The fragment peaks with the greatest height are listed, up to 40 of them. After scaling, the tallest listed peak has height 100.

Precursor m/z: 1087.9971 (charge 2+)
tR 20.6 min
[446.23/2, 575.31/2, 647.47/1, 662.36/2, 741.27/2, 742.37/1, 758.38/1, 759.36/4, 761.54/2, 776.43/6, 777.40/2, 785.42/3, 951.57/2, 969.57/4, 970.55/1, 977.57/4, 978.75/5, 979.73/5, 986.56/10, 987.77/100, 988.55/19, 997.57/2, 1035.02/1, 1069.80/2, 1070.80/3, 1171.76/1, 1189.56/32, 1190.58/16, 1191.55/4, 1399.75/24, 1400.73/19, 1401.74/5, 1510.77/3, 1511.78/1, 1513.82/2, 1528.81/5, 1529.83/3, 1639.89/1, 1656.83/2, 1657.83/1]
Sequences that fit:
- SNPGYQEPIPDSEVTEQER [probable, 90%]
PTMs: none | Molecular formula: C91H139N25O37 | Mass error: +1.5 ppm | Explained intensity: 81% | Source protein: Alba_-_putative (LINF_340031800, A0A6L0XNY9) | Location: 135-153 | Taxon: Leishmania infantum | Measured neutral mass: 2173.980 Da | Stretches of unproven order: S1-N2, P3-Y5, P8-I9, P10-D11, S12-E13, T15-R19
Matched peaks:
662.36 y5
758.38 b7-H2O
759.36 b7-NH3
761.54 y6
776.43 b7
777.40 b7 isotope
969.57 b9-NH3
970.55 b9-NH3 isotope
977.57 y8
978.75 y17-H2O++
986.56 b9
987.77 y17++
1189.56 y10
1190.58 y10 isotope
1399.75 y12
1400.73 y12 isotope
1510.77 y13-H2O
1513.82 b14
1528.81 y13
1529.83 y13 isotope
1656.83 y14
1657.83 y14 isotope

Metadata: The sample was taken from Leishmania infantum. The sample: material: promastigote cells; genotype: 3xmyc-mCherry::CUL1 tagged; treatment: anti-myc pull-down, bait CUL1; extract: anti-myc immunoprecipitate, on-bead tryptic digest. Protein digestion was performed with trypsin. Instrument and fragmentation method: LTQ Orbitrap Velos, CID. Fragment m/z values are accurate only to about 0.5.